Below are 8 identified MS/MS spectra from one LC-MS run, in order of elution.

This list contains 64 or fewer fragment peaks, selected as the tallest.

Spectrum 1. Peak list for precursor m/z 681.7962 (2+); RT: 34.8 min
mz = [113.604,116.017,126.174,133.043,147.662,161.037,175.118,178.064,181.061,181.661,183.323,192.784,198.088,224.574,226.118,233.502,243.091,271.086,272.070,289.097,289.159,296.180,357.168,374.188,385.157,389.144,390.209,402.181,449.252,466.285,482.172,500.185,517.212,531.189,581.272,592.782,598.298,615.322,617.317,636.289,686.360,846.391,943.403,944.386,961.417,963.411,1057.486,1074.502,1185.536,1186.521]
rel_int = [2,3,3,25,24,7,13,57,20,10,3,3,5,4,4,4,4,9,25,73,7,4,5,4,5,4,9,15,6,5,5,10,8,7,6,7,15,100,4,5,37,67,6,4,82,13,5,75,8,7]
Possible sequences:
#1 C[Carbamidomethyl]QLDC[Carbamidomethyl]APQTNR (near certain)
Molecular formula: C52H87N19O20S2; Monoisotopic mass: 1361.5816 Da; Intensity explained: 73%; Backbone bonds with an ion: 8 of 10
Interpreted peaks: y1 (175.118), y2 (289.159), y3 (390.209), y5 (615.322), y6 (686.360), y7 (846.391), y8 (961.417), y9 (1074.502), b2 (289.097), b3 (402.181), b4 (517.212), y5-NH3 (598.298), y8-H2O (943.403), y8-NH3 (944.386), y10-NH3 (1185.536), y10-H2O++ (592.782), b2-H2O (271.086), b2-NH3 (272.070), b3-NH3 (385.157), b4-NH3 (500.185), a1 (133.043), a3 (374.188), internal PQ (226.118)

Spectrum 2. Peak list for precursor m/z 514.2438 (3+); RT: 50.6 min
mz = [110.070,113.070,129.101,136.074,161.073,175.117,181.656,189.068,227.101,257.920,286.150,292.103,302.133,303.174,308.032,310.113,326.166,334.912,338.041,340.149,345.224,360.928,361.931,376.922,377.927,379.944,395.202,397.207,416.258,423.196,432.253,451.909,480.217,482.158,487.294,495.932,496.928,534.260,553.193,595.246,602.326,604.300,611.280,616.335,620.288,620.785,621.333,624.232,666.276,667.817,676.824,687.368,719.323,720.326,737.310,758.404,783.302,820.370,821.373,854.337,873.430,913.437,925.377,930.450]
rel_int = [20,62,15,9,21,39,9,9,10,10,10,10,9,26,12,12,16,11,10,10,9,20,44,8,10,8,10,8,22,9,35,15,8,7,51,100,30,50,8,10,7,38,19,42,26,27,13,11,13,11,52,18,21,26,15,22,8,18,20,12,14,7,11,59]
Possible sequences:
#1 GMIGDHGDAAEAIQR (near certain)
Molecular formula: C62H101N21O23S; Monoisotopic mass: 1539.7100 Da; Intensity explained: 46%; Backbone bonds with an ion: 12 of 14
Interpreted peaks: y1 (175.117), y2 (303.174), y3 (416.258), y4 (487.294), y5 (616.335), y6 (687.368), y7 (758.404), y8 (873.430), y9 (930.450), y10++ (534.260), y12++ (620.288), y13++ (676.824), b2 (189.068), b8 (783.302), b9 (854.337), b10 (925.377), y2-NH3 (286.150), y9-NH3 (913.437), y12-H2O++ (611.280), y13-H2O++ (667.817), a2 (161.073), internal GDH (310.113), internal IGDH (423.196), imm H (110.070), y12++ isotope (620.785)
Probably mixed in: KLYSQVTDGDSGLR, 3+, precursor 513.60. Ions: y3 (345.224), y4 (432.253), y6 (604.300), y7 (719.323), y8 (820.370)

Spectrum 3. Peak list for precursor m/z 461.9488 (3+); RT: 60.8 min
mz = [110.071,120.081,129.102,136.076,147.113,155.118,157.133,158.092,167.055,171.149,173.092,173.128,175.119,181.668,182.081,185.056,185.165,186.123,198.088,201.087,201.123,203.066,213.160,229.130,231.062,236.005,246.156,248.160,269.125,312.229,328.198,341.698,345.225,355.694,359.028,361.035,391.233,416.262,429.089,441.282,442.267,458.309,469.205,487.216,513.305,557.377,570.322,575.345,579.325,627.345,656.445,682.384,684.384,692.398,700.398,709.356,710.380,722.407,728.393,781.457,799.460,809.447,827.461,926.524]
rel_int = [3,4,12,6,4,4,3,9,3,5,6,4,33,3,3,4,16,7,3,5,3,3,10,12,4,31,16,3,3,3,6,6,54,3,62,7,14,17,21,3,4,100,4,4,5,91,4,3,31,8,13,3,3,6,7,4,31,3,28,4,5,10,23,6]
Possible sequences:
#1 KIAEAGGTVVLVAR (near certain)
Molecular formula: C61H110N18O18; Monoisotopic mass: 1382.8245 Da; Intensity explained: 62%; Backbone bonds with an ion: 10 of 13
Interpreted peaks: y1 (175.119), y2 (246.156), y3 (345.225), y4 (458.309), y5 (557.377), y6 (656.445), b4 (442.267), b5 (513.305), b6 (570.322), b7 (627.345), b8 (728.393), b9 (827.461), b10 (926.524), y1-NH3 (158.092), y2-NH3 (229.130), y3-NH3 (328.198), y4-NH3 (441.282), b8-H2O (710.380), b8-H2O++ (355.694), b9-H2O (809.447), a8 (700.398), internal AE-CO (173.092), internal TV-CO (173.128), internal VL-CO (185.165), internal AE (201.087), internal TV (201.123), internal VL (213.160), internal VVL (312.229)

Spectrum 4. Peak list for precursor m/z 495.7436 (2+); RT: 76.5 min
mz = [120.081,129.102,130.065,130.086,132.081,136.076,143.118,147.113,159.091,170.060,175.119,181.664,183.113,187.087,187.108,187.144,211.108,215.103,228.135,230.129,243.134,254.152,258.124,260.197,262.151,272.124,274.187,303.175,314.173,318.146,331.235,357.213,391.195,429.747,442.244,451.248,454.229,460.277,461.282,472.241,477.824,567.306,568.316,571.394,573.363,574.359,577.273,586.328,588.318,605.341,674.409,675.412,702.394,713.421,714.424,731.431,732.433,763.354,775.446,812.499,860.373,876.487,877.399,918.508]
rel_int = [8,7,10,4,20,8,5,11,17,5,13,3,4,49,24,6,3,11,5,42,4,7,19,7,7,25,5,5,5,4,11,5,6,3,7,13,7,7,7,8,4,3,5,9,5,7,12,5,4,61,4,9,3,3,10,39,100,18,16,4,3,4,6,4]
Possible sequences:
#1 LNWWESR (very likely)
Molecular formula: C46H63N13O12; Monoisotopic mass: 989.4719 Da; Intensity explained: 12%; Backbone bonds with an ion: 6 of 6
Interpreted peaks: y1 (175.119), y2 (262.151), y3 (391.195), y4 (577.273), y5 (763.354), y6 (877.399), b2 (228.135), y6-NH3 (860.373), b2-NH3 (211.108), imm W (159.091)
Probably mixed in: AWGTIEALK, 2+, precursor 494.78. Ions: y1 (147.113), b2 (258.124), y2 (260.197), y3 (331.235), y4 (460.277), y5 (573.363), y6 (674.409), y7 (731.431)

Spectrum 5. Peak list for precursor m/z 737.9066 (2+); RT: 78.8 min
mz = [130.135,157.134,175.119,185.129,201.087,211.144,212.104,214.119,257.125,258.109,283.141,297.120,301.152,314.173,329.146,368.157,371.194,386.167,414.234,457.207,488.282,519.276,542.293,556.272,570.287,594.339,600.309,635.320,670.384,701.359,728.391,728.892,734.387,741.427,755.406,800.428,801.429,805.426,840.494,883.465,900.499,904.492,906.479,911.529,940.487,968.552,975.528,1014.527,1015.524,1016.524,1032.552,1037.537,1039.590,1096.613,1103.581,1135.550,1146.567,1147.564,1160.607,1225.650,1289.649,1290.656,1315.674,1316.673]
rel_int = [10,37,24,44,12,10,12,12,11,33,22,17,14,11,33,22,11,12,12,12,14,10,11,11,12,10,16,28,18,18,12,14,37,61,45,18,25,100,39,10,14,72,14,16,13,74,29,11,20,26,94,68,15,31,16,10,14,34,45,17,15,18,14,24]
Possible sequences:
#1 IAESGIFIEPSRR (very likely)
Molecular formula: C65H107N19O20; Monoisotopic mass: 1473.7940 Da; Intensity explained: 14%; Backbone bonds with an ion: 4 of 12
Interpreted peaks: y1 (175.119), y7 (904.492), y11 (1290.656), b2 (185.129), b3 (314.173), a2 (157.134), precursor-H2O++ (728.892)
Probably mixed in: IAEGAGAVAVM[Oxidation]ALER, 2+, precursor 737.39. Ions: b4 (371.194), y4 (488.282), b7 (570.287), y5 (635.320), y6 (734.387), y7 (805.426), y9 (975.528), y10 (1032.552), y12 (1160.607), y13 (1289.649)

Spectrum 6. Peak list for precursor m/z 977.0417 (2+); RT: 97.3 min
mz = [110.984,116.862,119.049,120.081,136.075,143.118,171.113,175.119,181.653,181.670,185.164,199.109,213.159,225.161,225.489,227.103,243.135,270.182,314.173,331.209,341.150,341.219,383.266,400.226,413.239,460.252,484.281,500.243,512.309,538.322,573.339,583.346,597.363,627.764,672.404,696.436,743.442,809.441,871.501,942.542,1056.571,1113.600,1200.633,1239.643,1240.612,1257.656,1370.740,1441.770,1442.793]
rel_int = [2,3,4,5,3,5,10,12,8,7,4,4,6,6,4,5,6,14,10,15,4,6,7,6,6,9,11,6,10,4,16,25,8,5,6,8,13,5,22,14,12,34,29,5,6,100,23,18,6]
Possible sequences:
#1 AVVLEALGSGNAGAAVIEGVR (near certain)
Molecular formula: C84H145N25O28; Monoisotopic mass: 1952.0691 Da; Intensity explained: 77%; Backbone bonds with an ion: 16 of 20
Interpreted peaks: y1 (175.119), y3 (331.209), y4 (460.252), y5 (573.339), y6 (672.404), y7 (743.442), y9 (871.501), y10 (942.542), y12 (1113.600), y13 (1200.633), y14 (1257.656), y15 (1370.740), y16 (1441.770), b2 (171.113), b3 (270.182), b4 (383.266), b5 (512.309), b6 (583.346), b7 (696.436), y14-H2O (1239.643), a2 (143.118), internal VL-CO (185.164), internal VL (213.159), internal LE (243.135), internal LEA (314.173), internal VLEA (413.239)

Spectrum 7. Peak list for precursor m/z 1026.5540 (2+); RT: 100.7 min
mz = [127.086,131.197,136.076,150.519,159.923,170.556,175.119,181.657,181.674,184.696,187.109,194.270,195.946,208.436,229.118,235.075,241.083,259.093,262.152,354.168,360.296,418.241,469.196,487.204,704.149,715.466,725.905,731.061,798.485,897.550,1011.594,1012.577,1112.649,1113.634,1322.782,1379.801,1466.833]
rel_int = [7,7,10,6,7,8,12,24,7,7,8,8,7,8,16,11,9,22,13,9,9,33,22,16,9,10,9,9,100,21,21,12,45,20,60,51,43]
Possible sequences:
#1 EELDVSGPITNVPALVGVSR (near certain)
Molecular formula: C89H150N24O31; Monoisotopic mass: 2051.0899 Da; Intensity explained: 72%; Backbone bonds with an ion: 12 of 19
Interpreted peaks: y1 (175.119), y2 (262.152), y4 (418.241), y8 (798.485), y9 (897.550), y10 (1011.594), y11 (1112.649), y13 (1322.782), y14 (1379.801), y15 (1466.833), b2 (259.093), b4 (487.204), b2-H2O (241.083), b3-H2O (354.168), b4-H2O (469.196), internal VS (187.109), internal LD (229.118)

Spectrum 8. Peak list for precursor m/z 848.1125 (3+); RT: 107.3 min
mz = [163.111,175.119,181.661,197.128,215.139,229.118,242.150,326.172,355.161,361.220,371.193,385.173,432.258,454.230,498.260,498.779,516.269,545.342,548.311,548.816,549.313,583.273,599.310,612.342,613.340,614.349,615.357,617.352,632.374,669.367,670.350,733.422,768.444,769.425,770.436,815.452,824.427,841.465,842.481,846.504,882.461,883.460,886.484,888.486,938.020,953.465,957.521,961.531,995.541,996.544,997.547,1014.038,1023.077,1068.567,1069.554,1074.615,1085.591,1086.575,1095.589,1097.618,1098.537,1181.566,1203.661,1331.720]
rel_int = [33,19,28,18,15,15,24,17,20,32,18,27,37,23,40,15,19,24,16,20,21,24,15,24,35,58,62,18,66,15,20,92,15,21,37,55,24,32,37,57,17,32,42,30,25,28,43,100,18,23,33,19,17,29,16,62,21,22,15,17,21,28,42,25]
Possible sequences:
#1 ITEATPGAEVELQELDLTSLASVR (near certain)
Molecular formula: C109H184N28O41; Monoisotopic mass: 2541.3174 Da; Intensity explained: 43%; Backbone bonds with an ion: 14 of 23
Interpreted peaks: y1 (175.119), y3 (361.220), y4 (432.258), y5 (545.342), y6 (632.374), y7 (733.422), y8 (846.504), y9 (961.531), y10 (1074.615), y11 (1203.661), y12 (1331.720), y19++ (1014.038), b2 (215.139), b5 (516.269), b11 (1098.537), b2-H2O (197.128), b3-H2O (326.172), b5-H2O (498.260), internal EV (229.118), internal LQ (242.150), internal PGAE (355.161), internal ELQ (371.193), internal PGAEV (454.230), internal PGAEVE (583.273)

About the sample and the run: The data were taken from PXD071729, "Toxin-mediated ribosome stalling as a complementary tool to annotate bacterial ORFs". Origin (species): Mycobacterium tuberculosis H37Rv. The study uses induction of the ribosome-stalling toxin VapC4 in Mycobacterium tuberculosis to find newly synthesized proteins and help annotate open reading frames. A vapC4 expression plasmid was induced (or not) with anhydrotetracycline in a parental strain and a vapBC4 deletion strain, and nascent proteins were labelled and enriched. Proteins were subjected to digestion with trypsin. Source instrument: Orbitrap Eclipse.